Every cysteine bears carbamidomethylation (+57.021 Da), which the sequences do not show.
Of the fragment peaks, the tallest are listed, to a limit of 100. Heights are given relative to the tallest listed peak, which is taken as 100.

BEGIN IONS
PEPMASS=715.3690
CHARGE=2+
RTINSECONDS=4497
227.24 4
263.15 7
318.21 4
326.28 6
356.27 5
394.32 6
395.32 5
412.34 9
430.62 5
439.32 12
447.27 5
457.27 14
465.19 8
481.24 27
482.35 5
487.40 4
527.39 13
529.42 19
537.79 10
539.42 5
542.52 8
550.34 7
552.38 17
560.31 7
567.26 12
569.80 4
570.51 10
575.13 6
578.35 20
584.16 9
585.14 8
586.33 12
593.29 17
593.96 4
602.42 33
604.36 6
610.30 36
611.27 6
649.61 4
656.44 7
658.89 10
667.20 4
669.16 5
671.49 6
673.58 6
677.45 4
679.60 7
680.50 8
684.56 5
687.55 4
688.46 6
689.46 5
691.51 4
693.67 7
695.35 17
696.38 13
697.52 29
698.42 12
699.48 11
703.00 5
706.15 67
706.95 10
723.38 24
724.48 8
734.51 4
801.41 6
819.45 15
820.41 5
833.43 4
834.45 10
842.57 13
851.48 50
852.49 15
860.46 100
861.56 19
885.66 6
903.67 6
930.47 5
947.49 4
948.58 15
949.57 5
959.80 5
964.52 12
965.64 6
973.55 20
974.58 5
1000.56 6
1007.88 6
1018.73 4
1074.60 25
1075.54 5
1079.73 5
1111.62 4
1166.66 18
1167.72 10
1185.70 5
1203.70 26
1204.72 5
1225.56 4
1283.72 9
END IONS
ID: LIETLFGEDQHK
Confidence in the match: high
Modified residues: none
Calculated mass: 1428.7249 Da
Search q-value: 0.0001
Organism: Staphylococcus aureus
Stretches of unproven order: F6-G7, Q10-H11
Fragment assignments:
* 227.24 = b2
* 356.27 = b3
* 394.32 = y3-H2O
* 412.34 = y3
* 439.32 = b4-H2O
* 457.27 = b4
* 527.39 = y4
* 537.79 = y9++
* 542.52 = a5
* 552.38 = b5-H2O
* 570.51 = b5
* 602.42 = y10++
* 656.44 = y5
* 658.89 = y11++
* 695.35 = y6-H2O
* 706.15 = p-H2O++
* 860.46 = y7
* 861.56 = y7 13C
* 903.67 = b8
* 973.55 = y8
* 974.58 = y8 13C
* 1000.56 = b9-H2O
* 1074.60 = y9
* 1075.54 = y9 13C
* 1185.70 = y10-H2O
* 1203.70 = y10
* 1204.72 = y10 13C
* 1283.72 = b11

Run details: Sample source (organism): Staphylococcus aureus subsp. aureus str. Newman. Sample details: strain: Newman; material: cells; medium: chemically defined medium without methionine; treatment: methionine addition after methionine deprivation; dose: 10 mM methionine; time: 240 min after methionine addition; method: Orbitrap Elite, label-free. The sample was digested using trypsin. Fragmentation = CID. The fragment scans are low resolution (about ±0.5 m/z).